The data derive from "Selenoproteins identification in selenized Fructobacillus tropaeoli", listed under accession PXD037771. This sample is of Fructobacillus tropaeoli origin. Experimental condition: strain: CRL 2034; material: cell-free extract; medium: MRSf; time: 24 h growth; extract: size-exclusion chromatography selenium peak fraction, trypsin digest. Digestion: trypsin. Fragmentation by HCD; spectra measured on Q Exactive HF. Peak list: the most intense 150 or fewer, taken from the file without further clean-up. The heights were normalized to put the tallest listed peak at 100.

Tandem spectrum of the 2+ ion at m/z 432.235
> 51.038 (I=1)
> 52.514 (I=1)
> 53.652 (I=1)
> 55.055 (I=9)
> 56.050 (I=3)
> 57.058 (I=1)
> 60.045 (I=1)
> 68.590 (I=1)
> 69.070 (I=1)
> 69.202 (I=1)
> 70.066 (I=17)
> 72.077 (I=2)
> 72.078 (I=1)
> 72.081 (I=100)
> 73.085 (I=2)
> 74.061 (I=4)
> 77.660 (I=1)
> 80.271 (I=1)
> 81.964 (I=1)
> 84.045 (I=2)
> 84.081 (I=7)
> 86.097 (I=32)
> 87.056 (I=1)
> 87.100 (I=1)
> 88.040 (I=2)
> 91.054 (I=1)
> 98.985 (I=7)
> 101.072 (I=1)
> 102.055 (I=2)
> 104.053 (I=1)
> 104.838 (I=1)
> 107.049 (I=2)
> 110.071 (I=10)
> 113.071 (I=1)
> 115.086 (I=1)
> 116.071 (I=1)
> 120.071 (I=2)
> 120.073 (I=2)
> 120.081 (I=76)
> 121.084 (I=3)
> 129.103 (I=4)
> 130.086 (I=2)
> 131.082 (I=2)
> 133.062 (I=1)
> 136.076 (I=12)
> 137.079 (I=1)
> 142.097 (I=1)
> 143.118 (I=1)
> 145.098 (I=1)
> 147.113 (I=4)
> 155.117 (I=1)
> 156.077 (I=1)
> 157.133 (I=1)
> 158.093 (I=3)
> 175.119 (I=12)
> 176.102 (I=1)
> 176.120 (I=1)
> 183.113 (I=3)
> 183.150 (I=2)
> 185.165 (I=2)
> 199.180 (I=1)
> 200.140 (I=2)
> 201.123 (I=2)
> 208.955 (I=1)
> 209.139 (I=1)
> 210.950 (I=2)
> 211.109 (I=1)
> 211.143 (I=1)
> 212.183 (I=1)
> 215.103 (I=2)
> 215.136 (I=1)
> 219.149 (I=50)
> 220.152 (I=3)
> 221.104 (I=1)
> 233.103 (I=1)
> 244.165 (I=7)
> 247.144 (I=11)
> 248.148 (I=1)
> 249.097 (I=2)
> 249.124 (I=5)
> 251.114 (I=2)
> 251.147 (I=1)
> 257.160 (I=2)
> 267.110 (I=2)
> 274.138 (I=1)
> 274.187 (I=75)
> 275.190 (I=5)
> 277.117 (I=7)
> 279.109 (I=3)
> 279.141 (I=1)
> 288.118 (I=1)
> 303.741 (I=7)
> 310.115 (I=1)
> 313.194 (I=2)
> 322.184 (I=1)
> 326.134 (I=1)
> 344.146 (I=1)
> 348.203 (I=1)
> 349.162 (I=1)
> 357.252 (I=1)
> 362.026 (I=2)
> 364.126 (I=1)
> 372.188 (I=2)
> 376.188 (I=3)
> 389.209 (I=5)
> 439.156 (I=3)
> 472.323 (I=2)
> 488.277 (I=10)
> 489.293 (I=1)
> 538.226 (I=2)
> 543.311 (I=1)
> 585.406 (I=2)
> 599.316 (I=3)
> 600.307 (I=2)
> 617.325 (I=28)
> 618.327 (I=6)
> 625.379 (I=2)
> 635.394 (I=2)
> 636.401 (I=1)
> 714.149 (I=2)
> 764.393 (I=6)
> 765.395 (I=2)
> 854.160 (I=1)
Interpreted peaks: 175.119 y1, 274.187 y2, 617.325 y5, 764.393 y6, 247.144 b2, 376.188 b3, 158.093 y1-NH3, 257.160 y2-NH3, 372.188 y3-NH3, 599.316 y5-H2O, 219.149 a2, 215.103 internal-VD, 249.124 internal-FE-CO, 277.117 internal-FE, 326.134 internal-EVD-H2O, 344.146 internal-EVD, 72.081 imm V, 84.045 imm E-H2O, 88.040 imm D, 102.055 imm E, 120.081 imm F, 73.085 imm V isotope, 121.084 imm F isotope, 176.120 y1 isotope, 220.152 a2 isotope, 248.148 b2 isotope, 275.190 y2 isotope, 618.327 y5 isotope, 765.395 y6 isotope
Plausible peptides:
  VFEVDVR: 99%
Share of listed intensity explained: 63%
Cleavages seen: 5 of 6
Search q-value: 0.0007
From protein: Large ribosomal subunit protein uL23 (rplW, A0A3F3HBM4)
Residues: 26-32
Peptide ends: one end was not made by the enzyme